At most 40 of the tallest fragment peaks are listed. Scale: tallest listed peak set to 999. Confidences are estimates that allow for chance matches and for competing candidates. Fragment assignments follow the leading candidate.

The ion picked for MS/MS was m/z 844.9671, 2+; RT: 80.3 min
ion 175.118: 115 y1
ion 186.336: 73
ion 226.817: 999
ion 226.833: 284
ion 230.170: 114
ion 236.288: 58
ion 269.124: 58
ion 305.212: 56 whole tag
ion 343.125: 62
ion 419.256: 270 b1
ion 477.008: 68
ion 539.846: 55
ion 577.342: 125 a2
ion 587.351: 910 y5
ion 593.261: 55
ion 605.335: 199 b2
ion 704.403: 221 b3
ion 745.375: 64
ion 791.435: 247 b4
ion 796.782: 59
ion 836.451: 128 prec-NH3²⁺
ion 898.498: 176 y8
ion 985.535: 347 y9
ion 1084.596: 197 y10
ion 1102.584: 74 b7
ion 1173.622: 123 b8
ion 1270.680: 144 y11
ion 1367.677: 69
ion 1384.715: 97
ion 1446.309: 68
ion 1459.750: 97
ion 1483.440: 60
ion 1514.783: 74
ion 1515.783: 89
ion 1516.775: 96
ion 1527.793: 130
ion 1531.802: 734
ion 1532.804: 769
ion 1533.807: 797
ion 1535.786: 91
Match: (tmtpro)-NWVSPVDAIVER
Reliability: 99%
Also possible: nothing close
PTMs: a TMTpro tag on the N-terminus
Mass error: -1.3 ppm
Explained intensity: 39%
Backbone bonds with an ion: 7 of 11
Order not fixed by the main ion series: P5-D7, I9-E11

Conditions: Protease: trypsin. The peptides were measured on Orbitrap Fusion Lumos.